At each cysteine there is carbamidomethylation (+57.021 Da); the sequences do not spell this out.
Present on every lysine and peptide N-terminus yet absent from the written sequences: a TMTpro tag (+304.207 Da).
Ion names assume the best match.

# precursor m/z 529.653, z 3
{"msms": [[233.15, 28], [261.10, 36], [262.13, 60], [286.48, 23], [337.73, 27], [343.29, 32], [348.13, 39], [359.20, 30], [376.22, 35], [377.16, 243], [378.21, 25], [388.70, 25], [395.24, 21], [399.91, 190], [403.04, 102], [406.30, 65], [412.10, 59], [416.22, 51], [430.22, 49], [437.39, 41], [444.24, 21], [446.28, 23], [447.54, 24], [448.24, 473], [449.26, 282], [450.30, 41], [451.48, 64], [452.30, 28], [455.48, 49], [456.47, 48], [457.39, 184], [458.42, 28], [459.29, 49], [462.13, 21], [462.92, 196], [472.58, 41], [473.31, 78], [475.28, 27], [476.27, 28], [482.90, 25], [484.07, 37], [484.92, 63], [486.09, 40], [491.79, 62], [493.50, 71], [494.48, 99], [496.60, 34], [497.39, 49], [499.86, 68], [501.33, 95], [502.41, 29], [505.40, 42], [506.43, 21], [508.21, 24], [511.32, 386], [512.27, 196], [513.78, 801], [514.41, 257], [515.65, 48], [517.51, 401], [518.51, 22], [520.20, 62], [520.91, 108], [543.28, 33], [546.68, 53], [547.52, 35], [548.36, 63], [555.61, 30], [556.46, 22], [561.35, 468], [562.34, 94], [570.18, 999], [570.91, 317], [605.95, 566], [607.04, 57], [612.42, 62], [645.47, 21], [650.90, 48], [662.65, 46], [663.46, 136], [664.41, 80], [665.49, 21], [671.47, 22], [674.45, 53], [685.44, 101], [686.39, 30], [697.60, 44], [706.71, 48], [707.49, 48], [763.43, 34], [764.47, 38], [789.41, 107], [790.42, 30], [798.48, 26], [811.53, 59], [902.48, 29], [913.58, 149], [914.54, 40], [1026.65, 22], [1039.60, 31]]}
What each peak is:
262.13 y2
337.73 y6++
359.20 y3-H2O
377.16 y3
378.21 y3 13C
395.24 y7++
399.91 b5++
430.22 y4-H2O
448.24 y4
457.39 b6++ or b2-H2O
475.28 b2
513.78 b7++
543.28 y5-H2O
561.35 y5
562.34 y5 13C
570.18 b8++
605.95 b9++
663.46 b10++
674.45 y6
685.44 b4
686.39 b4 13C
789.41 y7
790.42 y7 13C
798.48 b5
902.48 y8
913.58 b6
914.54 b6 13C
1026.65 b7
Sequence: LGPLLDILADSR [99%]
Calculated mass: 1585.9364 Da
Bonds covered: 8 of 11
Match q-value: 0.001
From protein: Mannosyl-oligosaccharide glucosidase (MOGS, Q13724)
Organism: Homo sapiens

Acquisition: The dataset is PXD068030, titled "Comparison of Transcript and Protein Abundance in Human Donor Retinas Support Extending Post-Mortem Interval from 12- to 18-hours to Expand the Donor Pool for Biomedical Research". The analysed material came from Homo sapiens. Recorded for this sample: material: retina (macular punch inferior to fovea); mixed in multiplex: post-mortem interval 12 h and 18 h, 7 donors; fraction: high pH fraction 33% acetonitrile. Protein cleavage by trypsin. MS/MS on Orbitrap Eclipse, fragmentation by CID. Fragment tolerance: 0.5 m/z.